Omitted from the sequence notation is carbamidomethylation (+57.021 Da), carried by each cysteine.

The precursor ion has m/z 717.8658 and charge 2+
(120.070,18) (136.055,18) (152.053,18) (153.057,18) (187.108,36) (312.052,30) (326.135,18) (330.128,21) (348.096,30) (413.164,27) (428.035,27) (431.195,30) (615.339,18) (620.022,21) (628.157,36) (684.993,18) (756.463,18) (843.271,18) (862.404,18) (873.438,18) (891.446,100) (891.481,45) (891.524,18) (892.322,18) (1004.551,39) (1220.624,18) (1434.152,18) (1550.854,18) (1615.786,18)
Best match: DVDTLGMADIEKK
Certainty: highly likely, 90%
Molecular formula: C60H103N15O23S | Mass error: +6.9 ppm | Backbone bonds with an ion: 4 of 12 | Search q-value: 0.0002 | Protein's organism: Escherichia coli | Precursor neutral mass: 1433.717 Da
Ions assigned:
m/z 891.446: y8
m/z 1004.551: y9
m/z 1220.624: y11
m/z 330.128: b3
m/z 615.339: y5-NH3
m/z 873.438: y8-H2O
m/z 413.164: b4-H2O
m/z 187.108: a2
m/z 431.195: int(MADI)

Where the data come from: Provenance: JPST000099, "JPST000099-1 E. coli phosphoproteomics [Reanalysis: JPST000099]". The sample was sourced from Escherichia coli. The proteins had been digested by trypsin. The measurements were made on TripleTOF 5600.